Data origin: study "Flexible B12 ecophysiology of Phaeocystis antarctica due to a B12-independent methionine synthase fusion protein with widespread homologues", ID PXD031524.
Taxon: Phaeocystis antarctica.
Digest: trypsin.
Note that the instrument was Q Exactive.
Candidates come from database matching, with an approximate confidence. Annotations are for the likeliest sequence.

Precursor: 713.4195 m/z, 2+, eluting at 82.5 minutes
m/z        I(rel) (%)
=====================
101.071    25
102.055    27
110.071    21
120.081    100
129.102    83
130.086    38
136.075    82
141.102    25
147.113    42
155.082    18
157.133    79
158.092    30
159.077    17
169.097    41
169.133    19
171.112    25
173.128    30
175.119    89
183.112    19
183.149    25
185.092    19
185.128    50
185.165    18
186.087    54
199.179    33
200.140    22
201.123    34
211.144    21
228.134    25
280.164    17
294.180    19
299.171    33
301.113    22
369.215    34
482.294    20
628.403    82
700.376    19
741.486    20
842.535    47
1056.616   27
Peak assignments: y1 (147.113); y6 (628.403); y7 (741.486); y8 (842.535); b2 (185.128); b3 (299.171); y1-18 (129.102); y1-17 (130.086); a2 (157.133); int. NAD (301.113); int. PSLA (369.215); int. PSLAI (482.294)
Potential peptides:
* ALNADVTLPSLAIK (99%)
Modifications: none | Elemental formula: C64H112N16O20 | Explained intensity: 38% | From protein: PBP domain-containing protein (PANT1444_LOCUS19991, A0A7S0I362) | Residues: 118-131 | Taxon: Phaeocystis antarctica | Observed mass: 1424.824 Da | Residues the ladder does not order: A1-L2, A4-V6, P9-I13